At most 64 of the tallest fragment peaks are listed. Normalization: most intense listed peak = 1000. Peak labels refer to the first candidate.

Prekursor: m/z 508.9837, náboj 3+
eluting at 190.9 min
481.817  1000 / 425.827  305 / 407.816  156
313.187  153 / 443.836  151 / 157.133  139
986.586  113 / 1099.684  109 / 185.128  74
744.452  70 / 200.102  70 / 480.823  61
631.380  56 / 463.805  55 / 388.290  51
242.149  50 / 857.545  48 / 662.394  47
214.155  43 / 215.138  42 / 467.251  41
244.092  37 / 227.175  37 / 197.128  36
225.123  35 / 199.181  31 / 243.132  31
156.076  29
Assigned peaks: 157.133 a2, 185.128 b2, 313.187 b3, 388.290 y3, 631.380 y5, 662.394 y11-NH3 2+, 744.452 y6, 857.545 y7, 986.586 y8, 1099.684 y9
Likeliest peptide: LAQLLELLNELKK
Assignment confidence: 99%
Modified residues: none
Formula: C70H125N17O20
Bond coverage: 8 of 12
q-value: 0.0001
Protein: Probable transcriptional regulator (PA4135, Q9HWP6)
Position in protein: 125-137
Residues the ladder does not order: L1-A2, N9-E10, L11-K13

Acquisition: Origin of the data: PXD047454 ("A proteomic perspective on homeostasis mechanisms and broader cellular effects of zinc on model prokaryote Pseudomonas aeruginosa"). The material is from Pseudomonas aeruginosa PAO1. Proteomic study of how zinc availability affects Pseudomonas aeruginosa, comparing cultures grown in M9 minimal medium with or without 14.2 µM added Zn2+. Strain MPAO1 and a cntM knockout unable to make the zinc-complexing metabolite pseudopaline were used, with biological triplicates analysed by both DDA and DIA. Cell pellets lysed in HEPES/SDS, benzonase, DTT/iodoacetamide, magnetic bead (SP3-like) clean-up, trypsin digestion; C18 nanoLC 240-min gradient on Q Exactive, DDA top10 and DIA 24 m/z windows. Conditions of this sample: material: cells; medium: M9 minimal medium; time: 16 h (mid-log phase). Digestion protease: trypsin. Spectra from Q Exactive.